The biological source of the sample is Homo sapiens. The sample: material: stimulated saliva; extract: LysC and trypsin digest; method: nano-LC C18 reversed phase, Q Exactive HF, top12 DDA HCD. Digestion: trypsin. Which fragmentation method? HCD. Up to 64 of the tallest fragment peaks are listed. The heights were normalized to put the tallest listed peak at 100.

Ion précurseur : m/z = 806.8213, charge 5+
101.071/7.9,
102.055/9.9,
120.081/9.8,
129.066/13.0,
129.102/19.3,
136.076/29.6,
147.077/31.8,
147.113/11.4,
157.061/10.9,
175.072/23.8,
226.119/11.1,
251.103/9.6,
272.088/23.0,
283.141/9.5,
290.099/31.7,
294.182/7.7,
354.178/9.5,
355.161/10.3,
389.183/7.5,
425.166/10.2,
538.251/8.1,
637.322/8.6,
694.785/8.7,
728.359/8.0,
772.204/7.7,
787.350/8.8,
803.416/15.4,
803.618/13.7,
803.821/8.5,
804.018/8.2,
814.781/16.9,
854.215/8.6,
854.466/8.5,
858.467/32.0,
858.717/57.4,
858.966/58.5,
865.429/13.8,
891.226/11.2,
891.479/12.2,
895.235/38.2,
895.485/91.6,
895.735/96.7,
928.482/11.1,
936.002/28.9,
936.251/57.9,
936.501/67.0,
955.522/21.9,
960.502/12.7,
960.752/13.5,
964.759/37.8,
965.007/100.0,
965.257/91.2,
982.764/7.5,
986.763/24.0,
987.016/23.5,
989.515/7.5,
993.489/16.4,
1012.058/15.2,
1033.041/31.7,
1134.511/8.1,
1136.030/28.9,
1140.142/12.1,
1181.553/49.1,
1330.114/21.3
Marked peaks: {"147.077": "a2", "290.099": "b3", "136.076": "immonium Y", "175.072": "b2", "272.088": "b3-18", "955.522": "y16^2", "129.102": "y1-18", "814.781": "y21^3", "803.416": "precursor-17^5", "1012.058": "y17^2", "803.618": "precursor-17^5 13C", "1140.142": "y20^2", "147.113": "y1", "157.061": "b2-18", "102.055": "immonium E", "120.081": "immonium F", "803.821": "precursor-17^5 13C2", "804.018": "precursor-17^5 13C3"}
Likeliest peptide: SSDYFGNGRVTEFKYGAKLGTVIRKWNGEKMSYLK (prob. 60%)
Measured neutral mass: 4029.070 Da